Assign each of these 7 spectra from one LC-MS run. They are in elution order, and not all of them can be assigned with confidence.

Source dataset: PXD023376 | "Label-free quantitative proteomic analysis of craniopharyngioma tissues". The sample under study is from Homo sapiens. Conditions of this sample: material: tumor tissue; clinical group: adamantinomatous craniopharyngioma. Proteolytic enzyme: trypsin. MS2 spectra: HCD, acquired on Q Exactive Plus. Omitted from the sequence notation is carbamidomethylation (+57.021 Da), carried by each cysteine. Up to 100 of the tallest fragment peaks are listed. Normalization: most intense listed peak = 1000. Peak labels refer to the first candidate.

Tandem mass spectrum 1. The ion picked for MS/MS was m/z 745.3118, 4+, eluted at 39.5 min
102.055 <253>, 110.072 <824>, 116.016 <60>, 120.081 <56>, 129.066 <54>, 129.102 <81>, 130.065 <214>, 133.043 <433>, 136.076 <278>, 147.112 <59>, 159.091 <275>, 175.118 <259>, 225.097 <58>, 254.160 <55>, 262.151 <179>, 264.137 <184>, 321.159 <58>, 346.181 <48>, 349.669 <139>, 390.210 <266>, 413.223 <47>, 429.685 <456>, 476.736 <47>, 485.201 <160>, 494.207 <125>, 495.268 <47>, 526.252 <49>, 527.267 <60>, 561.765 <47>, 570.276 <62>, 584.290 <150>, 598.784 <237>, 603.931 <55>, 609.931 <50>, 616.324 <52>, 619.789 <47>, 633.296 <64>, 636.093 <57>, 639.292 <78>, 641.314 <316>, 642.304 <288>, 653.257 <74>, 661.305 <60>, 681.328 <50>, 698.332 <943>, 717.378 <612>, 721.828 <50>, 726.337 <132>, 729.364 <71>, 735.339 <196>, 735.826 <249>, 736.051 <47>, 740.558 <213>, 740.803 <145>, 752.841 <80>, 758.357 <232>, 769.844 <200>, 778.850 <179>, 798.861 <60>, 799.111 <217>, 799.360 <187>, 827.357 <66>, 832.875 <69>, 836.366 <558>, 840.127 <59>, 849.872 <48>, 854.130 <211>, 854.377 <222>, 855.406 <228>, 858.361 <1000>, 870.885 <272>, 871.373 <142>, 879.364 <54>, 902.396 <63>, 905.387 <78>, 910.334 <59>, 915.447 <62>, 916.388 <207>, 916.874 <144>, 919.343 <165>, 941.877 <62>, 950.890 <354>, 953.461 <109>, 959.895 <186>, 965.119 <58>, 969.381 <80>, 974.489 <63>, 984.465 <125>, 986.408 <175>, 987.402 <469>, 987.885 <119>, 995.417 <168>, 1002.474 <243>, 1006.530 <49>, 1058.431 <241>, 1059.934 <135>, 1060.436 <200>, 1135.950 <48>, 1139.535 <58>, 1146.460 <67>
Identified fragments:
102.055,Imm-E
110.072,Imm-H
120.081,Imm-F
133.043,Imm-C(cam)
159.091,Imm-W
175.118,y1
225.097,internal SH
254.160,b2
262.151,y2
264.137,y4²⁺
321.159,y6²⁺
349.669,y7²⁺
390.210,y3
429.685,y8²⁺
485.201,y9-H2O²⁺
494.207,y9²⁺
495.268,b5
527.267,y4
561.765,b10-NH3²⁺
570.276,b10²⁺
584.290,y5
598.784,b11²⁺
633.296,b12-H2O²⁺
641.314,y6
642.304,b12²⁺
653.257,y12²⁺
698.332,y7
726.337,b13-H2O²⁺
729.364,b7
735.339,b13²⁺
740.558,precursor-NH3⁴⁺
740.803,precursor-NH3⁴⁺ 13C
769.844,b14-H2O²⁺
778.850,b14²⁺
827.357,b15-H2O²⁺
836.366,b15²⁺
858.361,y8
879.364,y24³⁺
910.334,y17-H2O²⁺
915.447,b8
916.388,b16²⁺
919.343,y17²⁺
950.890,b17-H2O²⁺
959.895,b17²⁺
969.381,y9-H2O
974.489,a9
984.465,b9-H2O
986.408,b18-H2O²⁺
987.402,y9
987.885,y18²⁺
995.417,b18²⁺
1002.474,b9
1058.431,y10
1059.934,b19²⁺
1060.436,b19²⁺ 13C
1139.535,b10
Putative peptide: RPSPGFSWSHGSWSDCSAECGGGHQSR with an M+2 precursor
Probability correct: 99%
Chemical formula: C123H174N42O42S2 | Share of listed intensity explained: 70% | Species: Homo sapiens | Precursor neutral mass: 2977.218 Da (M+2 peak)

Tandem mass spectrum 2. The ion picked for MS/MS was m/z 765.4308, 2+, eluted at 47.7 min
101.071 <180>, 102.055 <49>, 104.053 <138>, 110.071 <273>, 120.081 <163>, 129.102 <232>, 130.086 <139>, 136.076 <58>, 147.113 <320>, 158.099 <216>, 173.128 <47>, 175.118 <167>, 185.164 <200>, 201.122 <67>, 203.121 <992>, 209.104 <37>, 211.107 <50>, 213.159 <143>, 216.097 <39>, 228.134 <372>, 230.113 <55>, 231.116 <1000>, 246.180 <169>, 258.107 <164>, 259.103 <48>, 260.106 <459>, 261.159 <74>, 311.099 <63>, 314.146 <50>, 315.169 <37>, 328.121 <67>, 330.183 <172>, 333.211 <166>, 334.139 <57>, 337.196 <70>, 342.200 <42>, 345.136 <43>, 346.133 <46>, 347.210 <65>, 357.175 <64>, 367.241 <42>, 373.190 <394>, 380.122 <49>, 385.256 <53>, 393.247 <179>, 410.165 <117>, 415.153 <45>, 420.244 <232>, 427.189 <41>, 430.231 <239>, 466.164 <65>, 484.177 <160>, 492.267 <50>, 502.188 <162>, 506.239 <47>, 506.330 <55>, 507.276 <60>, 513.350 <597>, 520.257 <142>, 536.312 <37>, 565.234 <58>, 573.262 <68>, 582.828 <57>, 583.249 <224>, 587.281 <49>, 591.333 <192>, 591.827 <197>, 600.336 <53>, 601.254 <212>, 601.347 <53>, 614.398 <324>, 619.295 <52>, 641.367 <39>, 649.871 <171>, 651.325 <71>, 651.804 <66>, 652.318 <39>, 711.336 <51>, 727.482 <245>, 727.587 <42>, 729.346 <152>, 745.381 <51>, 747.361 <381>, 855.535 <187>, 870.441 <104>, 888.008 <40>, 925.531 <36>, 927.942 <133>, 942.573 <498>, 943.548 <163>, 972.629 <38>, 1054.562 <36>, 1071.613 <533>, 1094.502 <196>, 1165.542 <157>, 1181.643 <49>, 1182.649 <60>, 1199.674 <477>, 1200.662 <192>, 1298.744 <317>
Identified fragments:
101.071,Imm-Q
102.055,Imm-E
104.053,Imm-M
129.102,y1-H2O
130.086,y1-NH3
147.113,y1
203.121,a2
216.097,internal SQ
228.134,internal VQ
230.113,internal QE-CO
231.116,b2
258.107,internal QE
330.183,b3
357.175,internal VQE
430.231,internal SQLT
513.350,y4
536.312,y9²⁺
587.281,b5
591.333,y10-H2O²⁺
591.827,y10-NH3²⁺
600.336,y10²⁺
614.398,y5
641.367,y11-NH3²⁺
649.871,y11²⁺
727.482,y6
855.535,y7
942.573,y8
1071.613,y9
1182.649,y10-NH3
1199.674,y10
1298.744,y11
Putative peptide: MVVQESQLTPLRK with an M+1 precursor
Probability correct: 99%
Chemical formula: C66H117N19O20S | Share of listed intensity explained: 52% | Species: Homo sapiens | Precursor neutral mass: 1528.847 Da (M+1 peak)

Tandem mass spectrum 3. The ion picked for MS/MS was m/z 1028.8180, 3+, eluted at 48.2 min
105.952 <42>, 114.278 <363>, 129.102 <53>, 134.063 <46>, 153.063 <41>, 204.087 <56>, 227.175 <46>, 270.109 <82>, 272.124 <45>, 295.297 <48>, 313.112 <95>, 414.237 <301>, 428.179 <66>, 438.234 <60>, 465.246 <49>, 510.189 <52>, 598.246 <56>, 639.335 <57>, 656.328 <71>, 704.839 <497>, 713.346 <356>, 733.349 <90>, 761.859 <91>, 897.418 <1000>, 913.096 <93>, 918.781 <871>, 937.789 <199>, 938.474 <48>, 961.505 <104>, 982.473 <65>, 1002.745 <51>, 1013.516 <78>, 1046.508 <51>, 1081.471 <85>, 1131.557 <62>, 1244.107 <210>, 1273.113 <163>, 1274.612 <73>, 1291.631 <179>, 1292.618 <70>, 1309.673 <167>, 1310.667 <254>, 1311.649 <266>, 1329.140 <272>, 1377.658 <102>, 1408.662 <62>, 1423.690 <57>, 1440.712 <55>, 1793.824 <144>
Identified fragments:
129.102,y1-H2O
272.124,internal P(+15.99)GT
313.112,b4-H2O
414.237,y4
428.179,b5
598.246,b7
704.839,y14²⁺
713.346,y7
733.349,y15²⁺
761.859,y16²⁺
897.418,y19²⁺
937.789,y30³⁺
982.473,y21²⁺
1046.508,y22²⁺
1131.557,y24²⁺
1244.107,y26²⁺
1274.612,b14-NH3
1291.631,b14
1329.140,y28²⁺
1377.658,y29²⁺
1408.662,y14
1793.824,y19
Putative peptide: GDTGPP(+15.99)GPQGLQGLP(+15.99)GTGGPP(+15.99)GENGKP(+15.99)GEP(+15.99)GPK
Probability correct: 35%
Precursor neutral mass: 3083.432 Da

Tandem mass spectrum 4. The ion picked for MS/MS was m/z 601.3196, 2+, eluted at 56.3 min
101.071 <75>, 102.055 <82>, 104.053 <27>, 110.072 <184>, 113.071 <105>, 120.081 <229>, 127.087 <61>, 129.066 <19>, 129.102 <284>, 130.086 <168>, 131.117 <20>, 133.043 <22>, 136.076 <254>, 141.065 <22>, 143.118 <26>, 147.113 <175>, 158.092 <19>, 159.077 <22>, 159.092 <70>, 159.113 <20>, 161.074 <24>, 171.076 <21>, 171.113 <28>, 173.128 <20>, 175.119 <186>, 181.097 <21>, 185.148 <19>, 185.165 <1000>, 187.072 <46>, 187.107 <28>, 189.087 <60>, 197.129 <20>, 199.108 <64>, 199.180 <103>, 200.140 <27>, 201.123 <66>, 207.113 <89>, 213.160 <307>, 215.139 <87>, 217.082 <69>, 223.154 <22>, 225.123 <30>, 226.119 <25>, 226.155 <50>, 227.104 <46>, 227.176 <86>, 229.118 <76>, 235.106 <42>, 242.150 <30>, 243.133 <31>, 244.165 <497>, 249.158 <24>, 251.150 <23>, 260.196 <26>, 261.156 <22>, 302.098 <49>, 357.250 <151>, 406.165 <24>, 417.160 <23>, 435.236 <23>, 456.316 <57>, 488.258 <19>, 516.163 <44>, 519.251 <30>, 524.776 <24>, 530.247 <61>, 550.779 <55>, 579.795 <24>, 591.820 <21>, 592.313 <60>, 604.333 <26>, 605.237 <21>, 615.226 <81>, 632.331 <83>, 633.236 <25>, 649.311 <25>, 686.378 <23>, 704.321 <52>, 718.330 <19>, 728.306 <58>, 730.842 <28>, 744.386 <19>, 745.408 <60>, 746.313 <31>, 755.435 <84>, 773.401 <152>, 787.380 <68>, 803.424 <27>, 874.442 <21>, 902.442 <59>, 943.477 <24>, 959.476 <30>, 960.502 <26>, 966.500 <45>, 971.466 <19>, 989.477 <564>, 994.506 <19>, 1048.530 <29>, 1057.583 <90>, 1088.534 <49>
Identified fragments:
102.055,Imm-E
129.102,y1-H2O
130.086,y1-NH3
147.113,y1
159.113,internal VS-CO
185.165,a2
187.107,internal VS
189.087,internal SE-CO
213.160,b2
217.082,internal SE
226.155,y2-H2O
244.165,y2
357.250,y3
417.160,internal SS(+27.99)DV
456.316,y4
592.313,precursor-H2O²⁺
686.378,y6
718.330,a7
728.306,b7-H2O
746.313,b7
773.401,y7
902.442,y8
971.466,y9-H2O
989.477,y9
1088.534,y10
Putative peptide: LVSESS(+27.99)DVLPK
Probability correct: 75%
Close rivals: LVSES(+27.99)SDVLPK, probability 15%
These differ only in where the modification sits.
Species: Homo sapiens | Precursor neutral mass: 1200.625 Da

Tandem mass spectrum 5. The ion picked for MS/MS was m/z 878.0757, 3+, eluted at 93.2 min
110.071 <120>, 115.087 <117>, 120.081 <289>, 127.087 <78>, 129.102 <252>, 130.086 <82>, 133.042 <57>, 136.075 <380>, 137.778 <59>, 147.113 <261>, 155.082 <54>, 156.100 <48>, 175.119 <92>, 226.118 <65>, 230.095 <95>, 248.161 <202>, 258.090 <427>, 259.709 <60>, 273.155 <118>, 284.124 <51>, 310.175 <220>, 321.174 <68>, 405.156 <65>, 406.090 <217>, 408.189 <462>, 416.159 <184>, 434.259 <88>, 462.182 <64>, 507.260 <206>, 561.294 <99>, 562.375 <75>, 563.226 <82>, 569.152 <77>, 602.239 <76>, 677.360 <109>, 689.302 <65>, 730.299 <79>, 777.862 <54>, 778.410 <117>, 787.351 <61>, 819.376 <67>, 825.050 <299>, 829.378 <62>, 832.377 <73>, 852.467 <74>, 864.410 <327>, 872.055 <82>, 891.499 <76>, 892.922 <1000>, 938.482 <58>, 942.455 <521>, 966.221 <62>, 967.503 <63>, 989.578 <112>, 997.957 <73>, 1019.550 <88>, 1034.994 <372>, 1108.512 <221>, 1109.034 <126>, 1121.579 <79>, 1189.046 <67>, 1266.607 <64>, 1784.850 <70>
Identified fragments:
110.071,Imm-H
120.081,Imm-F
127.087,internal GP-CO
129.102,y1-H2O
130.086,y1-NH3
133.042,Imm-C(cam)
147.113,y1
155.082,internal GP
230.095,internal PC-CO
248.161,y2
258.090,internal PC
284.124,internal GPE
405.156,internal PCF
408.189,y3
416.159,b4
462.182,internal GPCF
507.260,y4
563.226,b5
602.239,b6-H2O
677.360,y6
689.302,internal PCFGQV
730.299,b7-H2O
778.410,y7
825.050,y22³⁺
864.410,y15²⁺
872.055,precursor-NH3³⁺
891.499,y8
892.922,y16²⁺
942.455,y17²⁺
1019.550,y9
1034.994,y19²⁺
1784.850,y16
Putative peptide: TGPCFGQVGPEGCQHQLTGLVCTK with an M+1 precursor
Probability correct: 99%
Chemical formula: C110H175N33O36S3 | Share of listed intensity explained: 67% | Species: Homo sapiens | Precursor neutral mass: 2631.205 Da (M+1 peak)

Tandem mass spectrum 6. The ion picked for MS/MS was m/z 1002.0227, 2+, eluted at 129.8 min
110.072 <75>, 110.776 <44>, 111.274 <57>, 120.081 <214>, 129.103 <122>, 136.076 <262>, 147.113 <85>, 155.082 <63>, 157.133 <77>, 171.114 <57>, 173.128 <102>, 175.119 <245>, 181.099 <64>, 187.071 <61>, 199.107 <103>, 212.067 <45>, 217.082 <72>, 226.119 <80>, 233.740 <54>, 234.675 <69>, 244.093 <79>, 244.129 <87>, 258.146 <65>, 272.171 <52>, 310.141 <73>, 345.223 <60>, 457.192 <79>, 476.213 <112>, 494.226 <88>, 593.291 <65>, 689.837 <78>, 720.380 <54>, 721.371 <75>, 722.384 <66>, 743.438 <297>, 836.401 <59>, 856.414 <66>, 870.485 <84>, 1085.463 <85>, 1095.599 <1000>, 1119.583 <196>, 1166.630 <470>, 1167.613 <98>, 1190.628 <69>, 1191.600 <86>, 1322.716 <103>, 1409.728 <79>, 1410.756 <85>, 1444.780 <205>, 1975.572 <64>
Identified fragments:
136.076,Imm-Y
155.082,internal PG
171.114,internal VA
175.119,y1
226.119,b3-H2O
244.129,b3
272.171,y2
593.291,b6
836.401,b9
870.485,y8
1095.599,y11
1166.630,y12
1322.716,y14
Putative peptide: VSGVSYSGVAPGAPLVSMAPR with an M+1 precursor
Probability correct: 90%
Chemical formula: C88H144N24O27S | Share of listed intensity explained: 44% | Species: Homo sapiens | Precursor neutral mass: 2002.031 Da (M+1 peak)

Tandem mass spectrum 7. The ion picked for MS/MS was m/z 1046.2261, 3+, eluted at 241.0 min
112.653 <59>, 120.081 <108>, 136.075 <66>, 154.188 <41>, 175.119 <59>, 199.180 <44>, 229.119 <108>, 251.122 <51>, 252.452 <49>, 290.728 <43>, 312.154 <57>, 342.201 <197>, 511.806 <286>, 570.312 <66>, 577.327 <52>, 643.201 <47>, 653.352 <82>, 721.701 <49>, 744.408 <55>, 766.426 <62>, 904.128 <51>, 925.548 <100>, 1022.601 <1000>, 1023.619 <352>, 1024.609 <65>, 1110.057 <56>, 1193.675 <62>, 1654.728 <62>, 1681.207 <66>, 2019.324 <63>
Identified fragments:
229.119,b2
342.201,b3
511.806,y9²⁺
570.312,b5
653.352,b6-H2O
766.426,b7-H2O
925.548,y8
1022.601,y9
Putative peptide: EVIVETISNPVTLTCDATGIPPPTIAWLK with an M+1 precursor
Probability correct: 55%
Precursor neutral mass: 3135.656 Da (M+1 peak)